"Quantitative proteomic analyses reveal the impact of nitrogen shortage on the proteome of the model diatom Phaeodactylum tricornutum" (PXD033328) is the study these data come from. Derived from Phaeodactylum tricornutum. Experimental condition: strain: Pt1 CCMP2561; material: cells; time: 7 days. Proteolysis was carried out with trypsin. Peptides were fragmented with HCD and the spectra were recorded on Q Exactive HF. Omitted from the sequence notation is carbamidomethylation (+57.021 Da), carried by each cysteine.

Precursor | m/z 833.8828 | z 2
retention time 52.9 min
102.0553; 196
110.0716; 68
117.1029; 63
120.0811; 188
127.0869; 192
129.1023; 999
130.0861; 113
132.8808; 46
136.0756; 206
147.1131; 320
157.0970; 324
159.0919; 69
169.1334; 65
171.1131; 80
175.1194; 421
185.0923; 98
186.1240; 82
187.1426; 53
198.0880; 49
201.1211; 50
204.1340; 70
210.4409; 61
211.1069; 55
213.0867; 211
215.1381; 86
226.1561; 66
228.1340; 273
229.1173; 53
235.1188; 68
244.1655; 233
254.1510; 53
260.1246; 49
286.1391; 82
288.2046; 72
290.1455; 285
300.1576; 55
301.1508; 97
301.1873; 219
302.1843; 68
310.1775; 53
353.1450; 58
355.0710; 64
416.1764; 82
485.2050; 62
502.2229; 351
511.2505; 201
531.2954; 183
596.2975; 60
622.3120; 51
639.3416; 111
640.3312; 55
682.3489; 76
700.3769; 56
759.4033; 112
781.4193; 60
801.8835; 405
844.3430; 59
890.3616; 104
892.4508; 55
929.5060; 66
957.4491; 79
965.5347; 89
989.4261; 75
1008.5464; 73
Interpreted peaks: 147.1131 (y1+ +K), 244.1655 (y2+ +P), 301.1873 (y3+ +G), 186.1240 (b2+ +KG), 301.1508 (b3+ +D), 416.1764 (b4+ +D), 957.4491 (b9+), 129.1023 (y1-H2O+), 130.0861 (y1-NH3+), 226.1561 (y2-H2O+), 531.2954 (y5-CH4SO+), 759.4033 (y7-CH4SO+), 929.5060 (y9-CH4SO+), 801.8835 (precursor-CH4SO++), 102.0553 (imm E), 120.0811 (imm F)
Candidates, best first:
  KGDDEEAVIDM(+15.99)FGPK - confident
Molecular formula: C71H111N17O27S
Monoisotopic mass: 1665.7556 Da
Precursor mass error: -2.7 ppm
Explained intensity: 41%
Bonds covered: 7 of 14
Measured neutral mass: 1665.751 Da